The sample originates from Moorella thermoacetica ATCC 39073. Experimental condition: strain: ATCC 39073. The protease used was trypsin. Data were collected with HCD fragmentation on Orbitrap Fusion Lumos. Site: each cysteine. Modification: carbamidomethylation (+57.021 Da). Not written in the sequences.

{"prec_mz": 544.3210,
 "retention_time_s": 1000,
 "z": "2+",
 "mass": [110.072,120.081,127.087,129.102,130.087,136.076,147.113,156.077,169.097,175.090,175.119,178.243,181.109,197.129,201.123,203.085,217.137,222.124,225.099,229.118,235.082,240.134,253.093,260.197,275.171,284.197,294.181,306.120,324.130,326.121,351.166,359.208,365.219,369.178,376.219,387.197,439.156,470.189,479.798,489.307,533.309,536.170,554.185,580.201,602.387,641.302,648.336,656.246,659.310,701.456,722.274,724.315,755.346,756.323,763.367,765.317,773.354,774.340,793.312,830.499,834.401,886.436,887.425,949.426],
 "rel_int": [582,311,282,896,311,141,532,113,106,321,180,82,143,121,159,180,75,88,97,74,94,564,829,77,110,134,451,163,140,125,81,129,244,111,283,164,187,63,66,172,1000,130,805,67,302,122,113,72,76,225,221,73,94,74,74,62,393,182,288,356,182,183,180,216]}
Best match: EKEVLITGAK (almost certain, 99%)
PTMs: none; Elemental formula: C48H86N12O16; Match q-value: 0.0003; Order not fixed by the main ion series: G8-A9
Fragment matches:
mz,ion
147.113,y1
275.171,y3
376.219,y4
489.307,y5
602.387,y6
701.456,y7
830.499,y8
479.798,y9^2
129.102,y1-H2O
130.087,y1-NH3
201.123,y2-NH3
240.134,b2-H2O
369.178,b3-H2O
Probably mixed in: HDADDPAAFK (2+), giving b2 253.093, y2 294.181, b3 324.130, y3 365.219, b4 439.156, y5 533.309, b5 554.185, y6 648.336, b7 722.274, y7 763.367, b8 793.312, y8 834.401, y9 949.426